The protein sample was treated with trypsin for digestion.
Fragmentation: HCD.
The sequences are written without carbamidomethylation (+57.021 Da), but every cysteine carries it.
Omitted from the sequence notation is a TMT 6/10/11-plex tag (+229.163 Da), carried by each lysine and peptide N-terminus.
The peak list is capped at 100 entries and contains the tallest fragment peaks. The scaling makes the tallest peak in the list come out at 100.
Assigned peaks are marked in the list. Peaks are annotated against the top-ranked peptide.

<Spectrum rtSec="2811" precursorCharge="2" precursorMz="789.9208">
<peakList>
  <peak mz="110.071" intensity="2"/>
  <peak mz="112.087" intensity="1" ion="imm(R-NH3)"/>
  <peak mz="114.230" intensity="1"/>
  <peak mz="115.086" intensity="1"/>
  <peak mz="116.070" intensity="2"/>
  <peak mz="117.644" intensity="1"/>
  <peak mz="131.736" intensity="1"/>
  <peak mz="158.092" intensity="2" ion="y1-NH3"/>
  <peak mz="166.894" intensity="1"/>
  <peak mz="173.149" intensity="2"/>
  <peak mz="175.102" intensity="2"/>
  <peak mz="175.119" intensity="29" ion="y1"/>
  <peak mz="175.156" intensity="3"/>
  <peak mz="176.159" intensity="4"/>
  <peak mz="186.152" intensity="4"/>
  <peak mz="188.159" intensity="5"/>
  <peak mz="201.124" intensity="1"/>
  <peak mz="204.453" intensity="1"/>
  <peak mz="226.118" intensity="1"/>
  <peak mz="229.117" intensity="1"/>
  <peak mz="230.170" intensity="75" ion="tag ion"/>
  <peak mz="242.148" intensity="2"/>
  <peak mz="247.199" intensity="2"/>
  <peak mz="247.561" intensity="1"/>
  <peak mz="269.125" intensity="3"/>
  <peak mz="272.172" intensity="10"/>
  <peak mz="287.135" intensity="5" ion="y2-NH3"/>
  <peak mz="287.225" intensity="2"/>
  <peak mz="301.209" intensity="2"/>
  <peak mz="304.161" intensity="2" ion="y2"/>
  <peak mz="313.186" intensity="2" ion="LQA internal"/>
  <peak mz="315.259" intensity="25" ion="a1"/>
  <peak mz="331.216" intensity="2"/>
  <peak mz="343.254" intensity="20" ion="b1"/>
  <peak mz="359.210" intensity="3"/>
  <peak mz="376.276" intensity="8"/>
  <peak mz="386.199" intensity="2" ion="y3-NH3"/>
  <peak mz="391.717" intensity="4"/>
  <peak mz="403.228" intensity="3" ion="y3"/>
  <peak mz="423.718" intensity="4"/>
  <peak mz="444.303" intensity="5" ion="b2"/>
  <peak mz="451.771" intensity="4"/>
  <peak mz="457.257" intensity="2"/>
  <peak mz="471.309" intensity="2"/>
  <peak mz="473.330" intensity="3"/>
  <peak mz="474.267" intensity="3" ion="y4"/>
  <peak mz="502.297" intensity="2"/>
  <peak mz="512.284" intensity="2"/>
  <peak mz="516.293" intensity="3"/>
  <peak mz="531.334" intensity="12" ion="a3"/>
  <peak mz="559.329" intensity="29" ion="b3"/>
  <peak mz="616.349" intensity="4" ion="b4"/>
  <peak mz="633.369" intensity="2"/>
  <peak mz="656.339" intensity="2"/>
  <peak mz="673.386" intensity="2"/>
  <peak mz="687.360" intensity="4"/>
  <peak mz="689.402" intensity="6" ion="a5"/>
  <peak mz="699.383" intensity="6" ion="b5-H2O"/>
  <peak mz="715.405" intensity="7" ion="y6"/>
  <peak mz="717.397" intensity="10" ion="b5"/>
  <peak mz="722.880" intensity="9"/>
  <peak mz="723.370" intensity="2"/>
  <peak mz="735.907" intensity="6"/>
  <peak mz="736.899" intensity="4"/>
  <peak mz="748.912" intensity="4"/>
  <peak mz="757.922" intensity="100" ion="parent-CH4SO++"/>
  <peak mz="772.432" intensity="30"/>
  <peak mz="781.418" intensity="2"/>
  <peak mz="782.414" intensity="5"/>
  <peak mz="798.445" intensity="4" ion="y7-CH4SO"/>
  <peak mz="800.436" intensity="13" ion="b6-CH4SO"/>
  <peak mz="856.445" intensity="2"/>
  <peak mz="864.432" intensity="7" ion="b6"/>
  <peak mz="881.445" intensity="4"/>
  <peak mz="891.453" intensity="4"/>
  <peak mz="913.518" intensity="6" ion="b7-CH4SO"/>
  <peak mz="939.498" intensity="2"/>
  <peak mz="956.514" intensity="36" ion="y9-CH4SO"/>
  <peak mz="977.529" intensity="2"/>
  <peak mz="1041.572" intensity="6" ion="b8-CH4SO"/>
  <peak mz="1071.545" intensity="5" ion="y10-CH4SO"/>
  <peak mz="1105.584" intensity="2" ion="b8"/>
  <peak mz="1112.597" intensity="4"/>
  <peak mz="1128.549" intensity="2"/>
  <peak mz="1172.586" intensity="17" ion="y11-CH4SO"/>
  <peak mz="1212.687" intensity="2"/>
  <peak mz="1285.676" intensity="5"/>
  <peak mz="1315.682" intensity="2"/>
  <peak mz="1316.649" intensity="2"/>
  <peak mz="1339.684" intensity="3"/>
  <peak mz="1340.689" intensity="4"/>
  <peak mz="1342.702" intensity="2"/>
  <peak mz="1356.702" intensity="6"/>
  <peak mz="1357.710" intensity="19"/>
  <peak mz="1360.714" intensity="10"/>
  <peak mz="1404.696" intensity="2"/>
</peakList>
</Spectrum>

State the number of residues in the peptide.
12 residues long.

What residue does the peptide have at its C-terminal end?
Arginine, symbol R.

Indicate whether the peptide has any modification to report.
Yes, the peptide has oxidation on M6.

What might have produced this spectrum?
1. ITDGTM(+15.99)LQAVER	99%